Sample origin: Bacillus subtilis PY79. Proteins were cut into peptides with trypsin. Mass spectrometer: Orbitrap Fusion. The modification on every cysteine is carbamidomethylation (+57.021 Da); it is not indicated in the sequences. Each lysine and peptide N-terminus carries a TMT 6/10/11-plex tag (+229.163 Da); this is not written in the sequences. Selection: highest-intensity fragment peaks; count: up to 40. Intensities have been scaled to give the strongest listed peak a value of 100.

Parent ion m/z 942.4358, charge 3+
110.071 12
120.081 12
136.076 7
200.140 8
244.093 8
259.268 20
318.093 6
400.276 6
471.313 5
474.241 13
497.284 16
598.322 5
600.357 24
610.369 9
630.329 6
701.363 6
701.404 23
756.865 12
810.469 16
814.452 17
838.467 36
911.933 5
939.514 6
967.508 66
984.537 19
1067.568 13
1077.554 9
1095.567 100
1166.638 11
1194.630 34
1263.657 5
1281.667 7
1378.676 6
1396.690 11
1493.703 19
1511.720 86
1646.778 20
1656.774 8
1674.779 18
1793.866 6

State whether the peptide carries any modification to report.
None.

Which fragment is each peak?
400.276 is b2 +GL; 471.313 is b3 +A; 600.357 is b4 +E; 701.404 is b5 +T; 838.467 is b6 +H; 967.508 is b7 +E; 1095.567 is b8 +Q; 1194.630 is b9 +V; 1281.667 is b10 +S; 1396.690 is b11 +D; 1511.720 is b12 +D; 1674.779 is b13 +Y; 1077.554 is b8-18; 1263.657 is b10-18; 1378.676 is b11-18; 1493.703 is b12-18; 1656.774 is b13-18; 810.469 is a6; 939.514 is a7; 1067.568 is a8; 1166.638 is a9; 1646.778 is a13; 244.093 is internal DQ; 318.093 is internal SDD; 110.071 is immonium H; 120.081 is immonium F; 136.076 is immonium Y

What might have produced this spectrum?
GLAETHEQVSDDYFEGTIDQNLD
Est. probability: 0.99

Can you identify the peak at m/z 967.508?
The signal at m/z 967.508 is annotated b7: the first 7 residues (GLAETHE), charge 1+.

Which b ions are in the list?
b2, b3, b4, b5, b6, b7, b8, b9, b10, b11, b12 and b13.